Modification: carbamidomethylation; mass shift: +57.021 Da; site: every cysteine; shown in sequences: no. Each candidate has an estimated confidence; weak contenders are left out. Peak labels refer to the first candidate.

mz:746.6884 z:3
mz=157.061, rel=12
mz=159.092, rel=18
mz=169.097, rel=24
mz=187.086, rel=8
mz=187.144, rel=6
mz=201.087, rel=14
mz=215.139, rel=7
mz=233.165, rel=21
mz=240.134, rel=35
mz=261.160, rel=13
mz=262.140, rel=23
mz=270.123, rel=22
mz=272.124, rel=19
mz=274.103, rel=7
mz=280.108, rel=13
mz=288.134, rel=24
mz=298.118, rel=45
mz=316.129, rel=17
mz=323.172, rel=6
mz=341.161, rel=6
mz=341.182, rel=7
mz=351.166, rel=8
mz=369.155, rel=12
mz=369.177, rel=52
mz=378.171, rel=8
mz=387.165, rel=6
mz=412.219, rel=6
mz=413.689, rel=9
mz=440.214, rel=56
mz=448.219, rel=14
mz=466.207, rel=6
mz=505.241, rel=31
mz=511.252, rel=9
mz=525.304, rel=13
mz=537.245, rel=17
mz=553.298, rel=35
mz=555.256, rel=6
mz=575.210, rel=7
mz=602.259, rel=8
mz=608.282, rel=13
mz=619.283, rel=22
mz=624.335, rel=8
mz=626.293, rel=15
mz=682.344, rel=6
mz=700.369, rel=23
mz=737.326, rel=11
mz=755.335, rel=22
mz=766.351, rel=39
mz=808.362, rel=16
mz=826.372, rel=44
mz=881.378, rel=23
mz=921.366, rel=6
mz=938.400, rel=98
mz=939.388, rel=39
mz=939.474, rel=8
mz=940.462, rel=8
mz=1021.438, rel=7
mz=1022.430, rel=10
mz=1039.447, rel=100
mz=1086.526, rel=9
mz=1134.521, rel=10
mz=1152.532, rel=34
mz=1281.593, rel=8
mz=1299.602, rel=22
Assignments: 262.14 is y2; 448.22 is y3; 505.24 is y4; 619.28 is y5; 766.35 is y6; 881.38 is y7; 938.40 is y8; 1039.45 is y9; 1152.53 is y10; 1299.60 is y11; 316.13 is b2; 387.17 is b3; 555.26 is b5; 626.29 is b6; 755.34 is b7; 826.37 is b8; 1086.53 is b10; 602.26 is y5-NH3; 921.37 is y8-NH3; 1021.44 is y9-H2O; 1022.43 is y9-NH3; 1134.52 is y10-H2O; 1281.59 is y11-H2O; 298.12 is b2-H2O; 369.16 is b3-H2O; 466.21 is b4-H2O; 537.25 is b5-H2O; 608.28 is b6-H2O; 737.33 is b7-H2O; 808.36 is b8-H2O; 288.13 is a2; 169.10 is internal AP; 187.14 is internal LT-CO; 201.09 is internal AE; 215.14 is internal LT; 233.17 is internal LF-CO; 240.13 is internal APA; 261.16 is internal LF; 272.12 is internal AAE; 274.10 is internal TGD; 369.18 is internal PAAE; 440.21 is internal PAAEA; 553.30 is internal PAAEAL; 159.09 is W immonium
Possible identities:
#1 EWAPAAEALFLTGDFNGWDK: near certain
Modified residues: none
Chemical formula: C105H144N24O31
Precursor mass error: +0.2 ppm
Protein's organism: Dicentrarchus labrax

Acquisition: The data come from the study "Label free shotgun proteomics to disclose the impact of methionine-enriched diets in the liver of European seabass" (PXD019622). Organism: Dicentrarchus labrax. Recorded for this sample: material: liver; time: 85 days of feeding. Digested with trypsin. MS/MS acquired on Q Exactive.